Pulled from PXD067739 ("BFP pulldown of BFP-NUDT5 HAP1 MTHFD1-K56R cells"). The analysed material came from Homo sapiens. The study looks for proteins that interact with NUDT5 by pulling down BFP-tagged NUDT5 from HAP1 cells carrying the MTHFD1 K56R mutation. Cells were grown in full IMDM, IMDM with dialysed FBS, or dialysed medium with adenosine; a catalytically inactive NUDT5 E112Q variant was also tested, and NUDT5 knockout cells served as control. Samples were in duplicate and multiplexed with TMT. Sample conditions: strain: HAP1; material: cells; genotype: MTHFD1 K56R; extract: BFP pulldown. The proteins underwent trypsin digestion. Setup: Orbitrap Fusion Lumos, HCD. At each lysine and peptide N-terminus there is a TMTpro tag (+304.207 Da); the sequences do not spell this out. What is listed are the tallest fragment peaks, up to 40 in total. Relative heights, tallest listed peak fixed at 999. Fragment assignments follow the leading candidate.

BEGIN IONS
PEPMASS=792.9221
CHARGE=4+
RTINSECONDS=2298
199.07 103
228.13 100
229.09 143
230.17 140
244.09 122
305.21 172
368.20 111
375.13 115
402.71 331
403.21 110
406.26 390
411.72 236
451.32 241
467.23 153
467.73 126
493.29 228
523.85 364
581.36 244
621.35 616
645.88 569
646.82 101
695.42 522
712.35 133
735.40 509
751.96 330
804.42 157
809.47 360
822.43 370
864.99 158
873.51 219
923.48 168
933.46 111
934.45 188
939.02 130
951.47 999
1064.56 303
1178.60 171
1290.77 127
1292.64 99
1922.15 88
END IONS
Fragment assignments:
ion	m/z
y(1)	451.32
y(3)++	523.85
y(4)++	581.36
y(5)	1290.77
y(5)++	645.88
y(6)++	695.42
y(7)++	751.96
y(8)++	809.47
y(9)++	873.51
y(10)++	939.02
b(1)	406.26
b(2)	493.29
b(3)	621.35
b(4)	735.40
b(5)	822.43
b(6)	951.47
b(7)	1064.56
b(8)	1178.60
b(9)	1292.64
y(9)-NH3++	864.99
b(5)-H2O	804.42
b(6)-H2O	933.46
b(6)-NH3	934.45
a(6)	923.48
internal-LN	228.13
internal-NN	229.09
internal-QD	244.09
internal-MQD	375.13
tag ion	305.21
Best hit: TSQNSELNNMQDLVEDYKK
Chance of being right: 0.99
Modified residues: only the fixed ones
Molecular formula: C117[13C]21H225N29[15N]6O46S
Calculated mass: 3167.6590 Da
Cleavages seen: 17 of 18
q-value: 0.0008
Measured neutral mass: 3167.659 Da